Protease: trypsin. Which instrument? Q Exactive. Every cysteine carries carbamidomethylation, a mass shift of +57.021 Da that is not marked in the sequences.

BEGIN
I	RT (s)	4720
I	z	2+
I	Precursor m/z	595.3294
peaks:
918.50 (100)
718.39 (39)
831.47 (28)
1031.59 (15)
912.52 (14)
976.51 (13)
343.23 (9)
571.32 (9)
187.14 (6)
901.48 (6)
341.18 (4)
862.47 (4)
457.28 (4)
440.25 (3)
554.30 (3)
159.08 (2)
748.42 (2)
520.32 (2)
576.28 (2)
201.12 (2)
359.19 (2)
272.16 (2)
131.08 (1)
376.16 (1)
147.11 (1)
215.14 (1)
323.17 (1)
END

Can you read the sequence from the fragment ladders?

Neutral mass 1188.644 Da (precursor m/z 595.3294, 2+).

Start at 19.018 (water plus a proton) and follow the y series from the C-terminus:
y1 147.11: +128.09 = K
y3 343.23: +196.12 = a gap, perhaps P + V
y4 457.28: +114.05 = N
y5 571.32: +114.04 = N
y6 718.39: +147.07 = F
y7 831.47: +113.08 = L/I
y8 918.50: +87.03 = S
y9 1031.59: +113.09 = L/I
The whole peptide (MH+) lies 158.06 above the last y ion, matching a gap, perhaps A + S, or G + T

Series: b; read from: N-terminus; start: a proton (1.007):
b2 159.08: +158.07 = a gap, perhaps A + S, or G + T
b3 272.16: +113.08 = L/I
b4 359.19: +87.03 = S

These steps get as far as (158.07 Da)LSLFNN(196.12 Da)K, leaving the gaps open. L = Leu or Ile.

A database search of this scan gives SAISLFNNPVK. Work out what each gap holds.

Gap 158.07 -> SA (158.069)
Gap 196.12 -> PV (196.121)
The peptide's calculated mass is 1188.650 Da.

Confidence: high
What each peak is:
| m/z | ion |
|---|---|
| 131.08 | a2 |
| 147.11 | y1 |
| 159.08 | b2 |
| 201.12 | internal IS |
| 272.16 | b3 |
| 341.18 | b4-H2O |
| 343.23 | y3 |
| 359.19 | b4 |
| 376.16 | internal FNN |
| 440.25 | y4-NH3 |
| 457.28 | y4 |
| 554.30 | y5-NH3 |
| 571.32 | y5 |
| 718.39 | y6 |
| 831.47 | y7 |
| 901.48 | y8-NH3 |
| 918.50 | y8 |
| 1031.59 | y9 |